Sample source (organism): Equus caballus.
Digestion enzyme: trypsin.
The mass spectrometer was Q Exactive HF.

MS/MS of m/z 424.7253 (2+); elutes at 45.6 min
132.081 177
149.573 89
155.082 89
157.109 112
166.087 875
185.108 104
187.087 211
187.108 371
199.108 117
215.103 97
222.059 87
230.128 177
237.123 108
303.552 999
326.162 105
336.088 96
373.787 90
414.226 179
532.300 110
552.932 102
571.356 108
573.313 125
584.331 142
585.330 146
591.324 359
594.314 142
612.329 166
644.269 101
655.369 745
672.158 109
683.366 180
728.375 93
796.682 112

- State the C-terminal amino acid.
  Phenylalanine (F).

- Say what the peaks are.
  166.09 is y1; 230.13 is a2; 237.12 is y2; 414.23 is b3; 573.31 is y5-H2O; 584.33 is a5; 591.32 is y5; 594.31 is b5-H2O; 612.33 is b5; 655.37 is a6; 683.37 is b6

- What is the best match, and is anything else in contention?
  AWRPTAF, 95%

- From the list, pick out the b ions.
  b3, b5 and b6.

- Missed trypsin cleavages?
  Zero missed sites.

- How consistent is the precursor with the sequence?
  Since the calculated m/z is 424.7243, the error works out to +2.3 ppm.